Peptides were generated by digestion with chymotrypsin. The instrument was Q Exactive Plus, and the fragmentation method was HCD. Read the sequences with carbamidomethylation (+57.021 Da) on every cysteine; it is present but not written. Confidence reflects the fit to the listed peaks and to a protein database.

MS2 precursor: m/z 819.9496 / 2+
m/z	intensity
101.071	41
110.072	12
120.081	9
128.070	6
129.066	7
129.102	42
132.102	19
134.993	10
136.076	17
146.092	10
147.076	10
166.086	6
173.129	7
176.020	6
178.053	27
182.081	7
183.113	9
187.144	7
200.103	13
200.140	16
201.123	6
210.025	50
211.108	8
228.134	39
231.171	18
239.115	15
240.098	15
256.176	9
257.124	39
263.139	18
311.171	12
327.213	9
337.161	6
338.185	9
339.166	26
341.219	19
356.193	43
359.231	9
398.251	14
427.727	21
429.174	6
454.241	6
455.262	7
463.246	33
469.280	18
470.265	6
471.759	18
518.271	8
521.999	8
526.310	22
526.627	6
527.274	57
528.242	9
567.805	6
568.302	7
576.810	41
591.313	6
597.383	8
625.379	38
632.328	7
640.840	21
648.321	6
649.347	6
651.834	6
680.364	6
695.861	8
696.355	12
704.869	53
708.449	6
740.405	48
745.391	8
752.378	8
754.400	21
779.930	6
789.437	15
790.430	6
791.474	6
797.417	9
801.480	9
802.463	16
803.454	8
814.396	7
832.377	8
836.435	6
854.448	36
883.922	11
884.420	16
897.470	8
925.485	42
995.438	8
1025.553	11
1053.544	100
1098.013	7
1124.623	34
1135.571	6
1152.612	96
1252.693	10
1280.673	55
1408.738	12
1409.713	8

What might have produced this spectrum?
RVAAQVDGGAQVQQVL (high)

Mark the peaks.
b(11)	1053.544
b(12)	1152.612
b(11)^2	527.274
b(13)	1280.673
b(14)^2	704.869
b(7)	740.405
int QVQ	356.193
b(10)	925.485
b(12)^2	576.810
imm(Q)	101.071
int QV	228.134
int QQ	257.124
b(6)	625.379
b(9)	854.448
a(12)	1124.623
b(10)^2	463.246
b(5)	526.310
b(13)^2	640.840
b(15)^2	754.400
b(9)^2	427.727
y(3)-H2O	341.219
y(1)	132.102
y(2)	231.171
y(4)-H2O	469.280
int QV-CO	200.140
b(4)	398.251
int AQ	200.103
b(14)	1408.738
b(14)-NH3^2	696.355
a(11)	1025.553
b(3)	327.213
b(2)	256.176
y(3)	359.231
b(15)-H2O^2	745.391
a(6)	597.383
b(11)-H2O^2	518.271
b(14)-H2O^2	695.861
int VQQV	455.262
b(13)-NH3^2	632.328
int GA	129.066
b(12)-NH3^2	568.302
b(9)-H2O	836.435
y(4)-NH3	470.265
b(12)-H2O^2	567.805
b(10)-H2O^2	454.241

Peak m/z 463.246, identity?
The ion observed at m/z 463.246 is b(10)^2. It represents the first 10 residues (RVAAQVDGGA), charge 2+.

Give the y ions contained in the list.
y1, y2 and y3.